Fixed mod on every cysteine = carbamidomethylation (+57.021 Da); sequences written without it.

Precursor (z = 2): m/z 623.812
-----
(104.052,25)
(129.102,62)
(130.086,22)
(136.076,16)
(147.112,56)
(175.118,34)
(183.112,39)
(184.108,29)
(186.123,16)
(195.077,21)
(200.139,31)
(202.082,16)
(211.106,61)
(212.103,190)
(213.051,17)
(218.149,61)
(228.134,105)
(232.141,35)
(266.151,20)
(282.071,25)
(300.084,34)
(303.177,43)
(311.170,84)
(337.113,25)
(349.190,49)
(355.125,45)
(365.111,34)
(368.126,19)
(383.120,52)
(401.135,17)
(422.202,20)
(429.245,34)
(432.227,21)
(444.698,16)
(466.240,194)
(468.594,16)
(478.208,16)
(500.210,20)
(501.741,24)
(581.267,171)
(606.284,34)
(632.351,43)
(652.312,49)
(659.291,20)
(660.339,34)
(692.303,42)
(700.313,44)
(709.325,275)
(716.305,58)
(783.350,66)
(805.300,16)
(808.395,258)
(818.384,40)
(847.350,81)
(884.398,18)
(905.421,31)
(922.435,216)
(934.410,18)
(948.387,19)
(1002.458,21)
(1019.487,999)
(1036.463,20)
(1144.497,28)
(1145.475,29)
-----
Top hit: INPNVQDYAGR
Conf.: 0.99
Alternative assignments: n/a
Monoisotopic mass: 1245.6102 Da; Intensity explained: 66%; Precursor neutral mass: 1245.609 Da; Order not fixed by the main ion series: I1-N2
Peak annotations: 136.076 -> immonium Y, 175.118 -> y1, 184.108 -> internal-NP-CO, 200.139 -> a2, 211.106 -> b2-NH3, 212.103 -> internal-NP, 228.134 -> b2, 232.141 -> y2, 303.177 -> y3, 311.170 -> internal-PNV, 422.202 -> b4-NH3, 466.240 -> y4, 581.267 -> y5, 692.303 -> y6-NH3, 709.325 -> y6, 808.395 -> y7, 922.435 -> y8, 1002.458 -> y9-NH3, 1019.487 -> y9

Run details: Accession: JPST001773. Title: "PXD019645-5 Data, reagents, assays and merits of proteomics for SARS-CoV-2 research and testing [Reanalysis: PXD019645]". Protease used: trypsin. Measured on Orbitrap Fusion Lumos.